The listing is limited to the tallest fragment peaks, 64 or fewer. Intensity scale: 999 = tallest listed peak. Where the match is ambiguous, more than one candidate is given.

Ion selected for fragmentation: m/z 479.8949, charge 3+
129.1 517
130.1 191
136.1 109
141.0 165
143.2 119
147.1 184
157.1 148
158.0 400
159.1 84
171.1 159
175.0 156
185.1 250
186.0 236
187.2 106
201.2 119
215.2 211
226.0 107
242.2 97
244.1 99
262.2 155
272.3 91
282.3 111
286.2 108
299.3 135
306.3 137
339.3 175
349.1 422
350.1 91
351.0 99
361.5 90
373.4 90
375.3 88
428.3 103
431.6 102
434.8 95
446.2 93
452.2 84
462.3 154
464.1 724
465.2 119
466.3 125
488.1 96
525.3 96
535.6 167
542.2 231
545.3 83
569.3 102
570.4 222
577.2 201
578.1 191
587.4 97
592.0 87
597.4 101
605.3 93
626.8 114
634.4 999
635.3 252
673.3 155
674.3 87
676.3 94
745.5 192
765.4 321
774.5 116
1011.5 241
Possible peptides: {"NALKN[Deamidated]MMGLDSDK": "98%"}
Mods: deamidation on N5
Precursor mass error: -0.8 ppm
Matched intensity: 51%
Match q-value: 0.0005
From protein: Myelin protein P0 (Mpz, A0A5F8MPM4)
Protein positions: 300-312
Taxon: Mus musculus
Observed mass: 1436.663 Da
Order taken from the database: N1-A2
Identified fragments:
129.1 517 y1-H2O
130.1 191 ?
136.1 109 ?
141.0 165 ?
143.2 119 ?
147.1 184 y1
157.1 148 ?
158.0 400 a2
159.1 84 ?
171.1 159 ?
175.0 156 ?
185.1 250 ?
186.0 236 ?
187.2 106 ?
201.2 119 ?
215.2 211 ?
226.0 107 ?
242.2 97 ?
244.1 99 y2-H2O
262.2 155 y2
272.3 91 ?
282.3 111 ?
286.2 108 ?
299.3 135 ?
306.3 137 ?
339.3 175 ?
349.1 422 y3
350.1 91 y3 iso1
351.0 99 ?
361.5 90 ?
373.4 90 ?
375.3 88 ?
428.3 103 ?
431.6 102 ?
434.8 95 ?
446.2 93 ?
452.2 84 ?
462.3 154 ?
464.1 724 y4
465.2 119 y4 iso1
466.3 125 ?
488.1 96 ?
525.3 96 b5-NH3
535.6 167 ?
542.2 231 b5
545.3 83 b10²⁺
569.3 102 ?
570.4 222 y10²⁺
577.2 201 y5
578.1 191 ?
587.4 97 ?
592.0 87 ?
597.4 101 ?
605.3 93 ?
626.8 114 y11²⁺
634.4 999 y6
635.3 252 y6 iso1
673.3 155 b6
674.3 87 b6 iso1
676.3 94 ?
745.5 192 ?
765.4 321 y7
774.5 116 ?
1011.5 241 y9

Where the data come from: The sample comes from Mus musculus. Myelin isolated by sucrose gradient ultracentrifugation; SDS/DTT lysis, iodoacetamide alkylation, acetone precipitation, LysC/trypsin digestion, HLB desalting; nanoAcquity C18 nanoLC with Orbitrap Fusion Lumos, label-free DDA, MaxQuant iBAQ. Experimental condition: strain: C57BL/6J; material: sciatic nerve myelin fraction (pooled nerves); extract: myelin isolated by sucrose gradient ultracentrifugation. The protease used was trypsin. The fragmentation method was HCD, and the measurements were made on Orbitrap Fusion Lumos. The fragment scans are low resolution (about ±0.5 m/z).